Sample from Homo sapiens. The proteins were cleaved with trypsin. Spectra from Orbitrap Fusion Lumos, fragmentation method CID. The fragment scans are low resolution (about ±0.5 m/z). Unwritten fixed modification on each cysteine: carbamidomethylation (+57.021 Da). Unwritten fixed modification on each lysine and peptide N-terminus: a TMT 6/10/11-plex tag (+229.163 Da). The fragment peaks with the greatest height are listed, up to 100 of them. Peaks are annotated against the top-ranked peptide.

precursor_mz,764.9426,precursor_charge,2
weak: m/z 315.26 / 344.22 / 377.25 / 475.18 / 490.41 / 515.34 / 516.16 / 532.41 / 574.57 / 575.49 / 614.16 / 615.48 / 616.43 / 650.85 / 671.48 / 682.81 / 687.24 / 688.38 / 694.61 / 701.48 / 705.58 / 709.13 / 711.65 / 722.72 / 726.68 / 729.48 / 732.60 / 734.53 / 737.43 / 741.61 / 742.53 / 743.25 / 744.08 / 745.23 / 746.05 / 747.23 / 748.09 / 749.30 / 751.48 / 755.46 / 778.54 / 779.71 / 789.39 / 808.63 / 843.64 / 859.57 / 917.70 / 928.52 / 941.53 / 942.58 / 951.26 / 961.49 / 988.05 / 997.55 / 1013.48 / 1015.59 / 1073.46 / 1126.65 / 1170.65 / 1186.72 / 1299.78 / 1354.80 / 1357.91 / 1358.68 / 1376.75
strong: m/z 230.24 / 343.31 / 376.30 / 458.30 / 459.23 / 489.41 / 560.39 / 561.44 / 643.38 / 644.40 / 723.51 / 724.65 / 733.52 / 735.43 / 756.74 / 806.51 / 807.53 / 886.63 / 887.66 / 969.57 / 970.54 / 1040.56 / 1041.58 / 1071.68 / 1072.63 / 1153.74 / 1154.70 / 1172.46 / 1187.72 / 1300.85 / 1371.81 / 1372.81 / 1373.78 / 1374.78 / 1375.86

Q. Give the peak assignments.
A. 376.30 (y1), 489.41 (y2), 560.39 (y3), 723.51 (y4), 886.63 (y5), 1071.68 (y7), 1186.72 (y8), 343.31 (b1), 458.30 (b2), 515.34 (b3), 643.38 (b4), 806.51 (b5), 969.57 (b6), 1040.56 (b7), 1153.74 (b8), 997.55 (y6-NH3), 789.39 (b5-NH3), 315.26 (a1), 941.53 (a6), 377.25 (y1 M+1), 490.41 (y2 M+1)

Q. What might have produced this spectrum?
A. LDGQYYAIK
Certainty: 99%
Other contenders: n/a

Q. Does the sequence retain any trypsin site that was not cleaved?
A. No missed sites.

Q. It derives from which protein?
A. Eukaryotic translation initiation factor 2-alpha kinase 1 (EIF2AK1, Q9BQI3), residues 188 to 196.